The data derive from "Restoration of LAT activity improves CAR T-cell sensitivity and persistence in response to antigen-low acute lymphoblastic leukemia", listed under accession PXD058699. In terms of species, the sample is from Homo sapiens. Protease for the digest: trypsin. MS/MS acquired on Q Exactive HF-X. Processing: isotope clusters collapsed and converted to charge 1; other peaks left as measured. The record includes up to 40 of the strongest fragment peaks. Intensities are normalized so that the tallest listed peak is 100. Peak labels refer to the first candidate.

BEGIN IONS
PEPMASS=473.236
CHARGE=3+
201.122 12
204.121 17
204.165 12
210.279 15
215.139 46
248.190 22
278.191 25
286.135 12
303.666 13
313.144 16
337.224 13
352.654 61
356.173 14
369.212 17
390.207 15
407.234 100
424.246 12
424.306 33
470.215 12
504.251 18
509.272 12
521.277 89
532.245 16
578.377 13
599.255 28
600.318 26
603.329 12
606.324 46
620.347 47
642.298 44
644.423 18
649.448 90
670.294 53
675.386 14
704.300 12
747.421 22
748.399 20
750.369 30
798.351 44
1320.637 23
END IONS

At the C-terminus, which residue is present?
Residue: arginine (R).

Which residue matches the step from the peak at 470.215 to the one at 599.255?
Here the gap is 129.040, a match for glutamate (E) with its residue mass of 129.043.

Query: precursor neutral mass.
(m/z − 1.00728) × 3 = 1416.686 Da.

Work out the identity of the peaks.
* 407.234 = y3
* 204.121 = y3++
* 521.277 = y4
* 620.347 = y5
* 748.399 = y6
* 356.173 = b3
* 470.215 = b4
* 599.255 = b5
* 670.294 = b6
* 798.351 = b7
* 390.207 = y3-NH3
* 504.251 = y4-NH3
* 642.298 = a6

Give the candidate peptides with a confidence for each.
{"AFHNEAQVNPER[+6.0201]": "99%"}

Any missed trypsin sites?
Zero missed sites.

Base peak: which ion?
Peak m/z 407.234 -> y3: the last 3 residues (PER), charge 1+.

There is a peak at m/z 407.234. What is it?
The annotation at m/z 407.234 is y3, which stands for the last 3 residues (PER), charge 1+.

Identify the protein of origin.
T-complex protein 1 subunit alpha (TCP1, P17987), residues 469 to 480.